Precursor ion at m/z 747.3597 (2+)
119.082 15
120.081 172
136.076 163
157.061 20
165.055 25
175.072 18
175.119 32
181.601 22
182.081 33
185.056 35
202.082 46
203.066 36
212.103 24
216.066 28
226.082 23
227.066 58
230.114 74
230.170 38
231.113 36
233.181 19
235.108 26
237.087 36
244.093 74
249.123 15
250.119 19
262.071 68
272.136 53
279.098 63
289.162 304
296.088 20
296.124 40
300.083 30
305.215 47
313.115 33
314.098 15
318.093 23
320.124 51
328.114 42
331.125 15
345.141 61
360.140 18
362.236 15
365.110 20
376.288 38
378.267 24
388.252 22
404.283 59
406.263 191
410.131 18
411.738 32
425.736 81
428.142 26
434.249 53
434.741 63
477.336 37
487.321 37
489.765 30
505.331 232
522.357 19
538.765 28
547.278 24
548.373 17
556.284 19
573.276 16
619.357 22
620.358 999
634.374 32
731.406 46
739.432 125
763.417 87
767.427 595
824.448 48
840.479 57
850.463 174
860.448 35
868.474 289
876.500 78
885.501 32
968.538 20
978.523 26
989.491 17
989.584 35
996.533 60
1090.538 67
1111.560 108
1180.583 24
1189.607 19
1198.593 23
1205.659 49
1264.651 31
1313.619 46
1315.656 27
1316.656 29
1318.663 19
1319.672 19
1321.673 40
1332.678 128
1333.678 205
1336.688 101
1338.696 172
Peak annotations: {"620.358": "b3", "767.427": "b4", "868.474": "b5", "505.331": "b2", "406.263": "b1", "850.463": "b5-18", "120.081": "immonium F", "136.076": "immonium Y", "739.432": "a4", "1111.560": "b7", "230.114": "internal-TQ", "244.093": "internal-QD", "279.098": "y2-17", "345.141": "internal-TQD", "996.533": "b6", "840.479": "a5", "305.215": "tag ion", "202.082": "internal-SN", "296.124": "y2", "477.336": "a2", "487.321": "b2-18", "231.113": "internal-FT-18", "203.066": "internal-DS", "185.056": "internal-DS-18", "313.115": "internal-QDS-18", "182.081": "y1", "978.523": "b6-18", "378.267": "a1", "212.103": "internal-TQ-18", "1180.583": "b8-18", "1198.593": "b8", "968.538": "a6", "175.072": "internal-DS-28", "249.123": "internal-FT", "331.125": "internal-QDS"}
Likeliest peptide: [TMTpro]-TVDFTQDSNY (99%)
Monoisotopic mass: 1492.7006 Da
Taxon: Mus musculus
Observed mass: 1492.705 Da

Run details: Taxon: Mus musculus. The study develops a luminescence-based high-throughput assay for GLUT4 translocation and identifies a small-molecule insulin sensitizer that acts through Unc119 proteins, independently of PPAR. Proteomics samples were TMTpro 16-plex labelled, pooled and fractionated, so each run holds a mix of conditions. Sample details: multiplex: pooled TMTpro-16plex channels of mixed experimental conditions. Protease: trypsin. Tandem mass spectra were obtained on Orbitrap Eclipse by means of HCD fragmentation.